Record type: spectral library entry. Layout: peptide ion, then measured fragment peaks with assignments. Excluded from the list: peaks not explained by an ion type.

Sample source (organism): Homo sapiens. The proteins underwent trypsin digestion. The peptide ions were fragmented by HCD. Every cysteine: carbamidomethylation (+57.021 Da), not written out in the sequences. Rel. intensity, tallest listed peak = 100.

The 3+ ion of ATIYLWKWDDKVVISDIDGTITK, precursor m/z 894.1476
129.103 19 y1-H2O
136.076 14 Imm-Y
248.162 17 y2
268.166 52 b3-H2O
277.155 13 internal IY
421.245 13 a4
431.230 15 b4-H2O
449.240 33 b4
519.316 46 y5
544.315 31 b5-H2O
562.326 25 b5
634.340 18 y6
730.393 18 b6-H2O
747.427 33 y7
748.415 18 b6
752.421 13 y14++
760.404 19 b12++
862.456 36 y8
949.485 100 y9
1060.070 12 y18++
1062.571 89 b8
1161.640 70 y11
1177.615 17 b9
1260.711 17 y12
Conf.: confident, 99%